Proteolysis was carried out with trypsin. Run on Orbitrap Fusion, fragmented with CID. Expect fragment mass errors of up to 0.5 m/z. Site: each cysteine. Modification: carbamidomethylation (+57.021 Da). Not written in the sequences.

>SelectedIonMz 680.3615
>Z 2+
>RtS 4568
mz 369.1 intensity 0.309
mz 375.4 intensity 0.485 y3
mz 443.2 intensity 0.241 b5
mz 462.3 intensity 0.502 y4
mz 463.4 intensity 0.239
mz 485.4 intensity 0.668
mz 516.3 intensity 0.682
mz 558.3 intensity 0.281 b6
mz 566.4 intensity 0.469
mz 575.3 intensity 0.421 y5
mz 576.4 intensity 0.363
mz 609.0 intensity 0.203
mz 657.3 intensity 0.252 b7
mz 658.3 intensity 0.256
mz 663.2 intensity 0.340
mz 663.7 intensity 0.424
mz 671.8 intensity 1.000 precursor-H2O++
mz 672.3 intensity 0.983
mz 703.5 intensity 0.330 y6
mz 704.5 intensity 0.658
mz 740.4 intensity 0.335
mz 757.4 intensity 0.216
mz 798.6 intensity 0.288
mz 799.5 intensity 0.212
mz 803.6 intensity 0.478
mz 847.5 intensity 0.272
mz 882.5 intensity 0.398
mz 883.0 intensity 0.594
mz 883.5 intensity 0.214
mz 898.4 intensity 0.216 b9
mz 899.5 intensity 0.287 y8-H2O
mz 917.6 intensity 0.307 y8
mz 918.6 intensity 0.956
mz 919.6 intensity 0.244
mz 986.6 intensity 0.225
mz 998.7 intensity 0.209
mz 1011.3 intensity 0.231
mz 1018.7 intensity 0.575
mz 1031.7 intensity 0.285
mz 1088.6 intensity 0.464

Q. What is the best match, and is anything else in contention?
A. {"SGQGLDVQLSSIR": "99%"}